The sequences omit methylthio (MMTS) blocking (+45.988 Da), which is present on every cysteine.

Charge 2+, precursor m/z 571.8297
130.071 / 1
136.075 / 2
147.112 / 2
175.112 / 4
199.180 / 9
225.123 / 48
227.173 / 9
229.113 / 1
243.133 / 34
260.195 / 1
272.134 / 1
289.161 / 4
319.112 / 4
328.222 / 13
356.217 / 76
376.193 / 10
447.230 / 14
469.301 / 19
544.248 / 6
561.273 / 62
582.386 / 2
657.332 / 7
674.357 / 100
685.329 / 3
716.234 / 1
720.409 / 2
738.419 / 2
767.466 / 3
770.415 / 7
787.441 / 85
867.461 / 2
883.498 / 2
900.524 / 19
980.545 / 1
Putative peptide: (+42.01)-SLLLLNASNR
Reliability: 0.50
Alternative assignments: (+42.01)-SLLILNASNR [0.50]
Mass alone cannot separate the I and L versions.
Measured neutral mass: 1141.645 Da
Explained peaks for the leading candidate: 289.16 = y_2, 376.19 = y_3, 447.23 = y_4, 561.27 = y_5, 674.36 = y_6, 787.44 = y_7, 900.52 = y_8, 243.13 = b_2, 356.22 = b_3, 469.30 = b_4, 582.39 = b_5, 767.47 = b_7, 272.13 = y_2-NH3, 544.25 = y_5-NH3, 657.33 = y_6-NH3, 770.42 = y_7-NH3, 883.50 = y_8-NH3, 225.12 = b_2-H2O, 328.22 = a_3, 199.18 = int LL-CO, 227.17 = int LL

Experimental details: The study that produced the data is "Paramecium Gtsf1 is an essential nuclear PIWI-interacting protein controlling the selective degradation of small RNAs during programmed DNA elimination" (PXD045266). Sample species: Paramecium triaurelia. Conditions of this sample: strain: 51; material: whole cells; time: about 1.5 h before onset of autogamy; extract: anti-FLAG immunoprecipitation. Proteins were digested with trypsin. Analysis was carried out on LTQ Orbitrap Elite.